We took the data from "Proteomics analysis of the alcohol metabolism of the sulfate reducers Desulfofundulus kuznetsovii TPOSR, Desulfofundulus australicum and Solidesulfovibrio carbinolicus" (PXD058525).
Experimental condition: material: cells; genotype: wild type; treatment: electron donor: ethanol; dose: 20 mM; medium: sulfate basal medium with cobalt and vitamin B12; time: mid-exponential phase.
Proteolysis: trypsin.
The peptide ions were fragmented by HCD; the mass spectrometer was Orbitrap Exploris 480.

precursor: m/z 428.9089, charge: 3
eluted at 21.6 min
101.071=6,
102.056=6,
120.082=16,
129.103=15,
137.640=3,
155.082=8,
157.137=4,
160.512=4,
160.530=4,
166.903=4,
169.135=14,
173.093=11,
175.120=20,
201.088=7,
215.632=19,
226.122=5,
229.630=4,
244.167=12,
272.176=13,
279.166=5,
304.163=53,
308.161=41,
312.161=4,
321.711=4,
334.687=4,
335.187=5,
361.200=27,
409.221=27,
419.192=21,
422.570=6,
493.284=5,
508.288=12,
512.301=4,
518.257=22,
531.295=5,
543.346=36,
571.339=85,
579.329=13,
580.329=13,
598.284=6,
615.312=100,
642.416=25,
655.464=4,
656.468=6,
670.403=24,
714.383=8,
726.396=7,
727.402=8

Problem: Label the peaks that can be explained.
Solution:
m/z 102.06: imm(E)
m/z 120.08: imm(F)
m/z 175.12: y1
m/z 229.63: b4^2+
m/z 304.16: y2
m/z 308.16: y5^2+
m/z 361.20: b3
m/z 419.19: y3
m/z 518.26: y4
m/z 543.35: a5
m/z 571.34: b5
m/z 598.28: y5-17
m/z 615.31: y5
m/z 642.42: a6
m/z 670.40: b6
m/z 714.38: y6

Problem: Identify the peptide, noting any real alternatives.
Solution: GRFPIVPVDER
Match confidence: almost certain
Alternative assignments: -
Apparently also in the isolation window: QALDKFAVAYR/3 at m/z 427.91, with y3 409.22, y4 508.29, y5 579.33, y6 726.40